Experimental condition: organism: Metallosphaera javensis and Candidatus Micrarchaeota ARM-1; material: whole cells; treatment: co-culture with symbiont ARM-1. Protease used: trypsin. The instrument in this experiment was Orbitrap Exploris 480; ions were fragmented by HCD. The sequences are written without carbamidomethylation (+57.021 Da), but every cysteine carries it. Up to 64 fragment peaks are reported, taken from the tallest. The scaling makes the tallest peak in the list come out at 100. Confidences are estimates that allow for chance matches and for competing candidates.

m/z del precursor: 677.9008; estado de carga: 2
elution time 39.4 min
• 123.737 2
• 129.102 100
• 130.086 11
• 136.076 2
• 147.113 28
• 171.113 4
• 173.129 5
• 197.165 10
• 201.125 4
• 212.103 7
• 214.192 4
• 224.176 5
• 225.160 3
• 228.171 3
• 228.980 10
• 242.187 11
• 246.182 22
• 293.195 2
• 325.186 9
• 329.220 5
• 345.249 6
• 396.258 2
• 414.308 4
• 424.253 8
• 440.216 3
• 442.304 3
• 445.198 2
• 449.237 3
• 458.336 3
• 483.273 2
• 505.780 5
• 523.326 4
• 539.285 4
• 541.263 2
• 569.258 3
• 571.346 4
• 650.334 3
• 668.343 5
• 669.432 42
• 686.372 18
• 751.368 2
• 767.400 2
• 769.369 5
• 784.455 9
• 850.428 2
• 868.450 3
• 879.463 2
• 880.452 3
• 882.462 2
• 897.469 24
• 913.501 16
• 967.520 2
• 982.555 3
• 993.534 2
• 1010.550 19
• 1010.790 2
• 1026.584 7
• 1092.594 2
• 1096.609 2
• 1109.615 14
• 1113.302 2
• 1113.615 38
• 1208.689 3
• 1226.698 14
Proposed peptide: KLSIEDPNLVVK
Reliability: very strong
Other candidates: nothing close
Formula: C61H107N15O19
Calculated mass: 1353.7868 Da
Backbone bonds with an ion: 10 of 11
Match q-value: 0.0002
What each peak is:
• 123.737 2 n/a
• 129.102 100 y1-18
• 130.086 11 y1-17
• 136.076 2 n/a
• 147.113 28 y1
• 171.113 4 n/a
• 173.129 5 int. LS-28
• 197.165 10 n/a
• 201.125 4 int. LS
• 212.103 7 int. PN
• 214.192 4 a2
• 224.176 5 b2-18
• 225.160 3 b2-17
• 228.171 3 y2-18
• 228.980 10 n/a
• 242.187 11 b2
• 246.182 22 y2
• 293.195 2 n/a
• 325.186 9 int. PNL
• 329.220 5 b3
• 345.249 6 y3
• 396.258 2 n/a
• 414.308 4 a4
• 424.253 8 int. PNLV
• 440.216 3 int. DPNL
• 442.304 3 b4
• 445.198 2 n/a
• 449.237 3 b8(2+)
• 458.336 3 y4
• 483.273 2 n/a
• 505.780 5 b9(2+)
• 523.326 4 int. PNLVV
• 539.285 4 n/a
• 541.263 2 n/a
• 569.258 3 n/a
• 571.346 4 b5
• 650.334 3 n/a
• 668.343 5 n/a
• 669.432 42 y6
• 686.372 18 b6
• 751.368 2 n/a
• 767.400 2 n/a
• 769.369 5 n/a
• 784.455 9 y7
• 850.428 2 n/a
• 868.450 3 n/a
• 879.463 2 b8-18
• 880.452 3 n/a
• 882.462 2 n/a
• 897.469 24 b8
• 913.501 16 y8
• 967.520 2 n/a
• 982.555 3 a9
• 993.534 2 b9-17
• 1010.550 19 b9
• 1010.790 2 n/a
• 1026.584 7 y9
• 1092.594 2 b10-17
• 1096.609 2 n/a
• 1109.615 14 b10
• 1113.302 2 n/a
• 1113.615 38 y10
• 1208.689 3 b11
• 1226.698 14 y11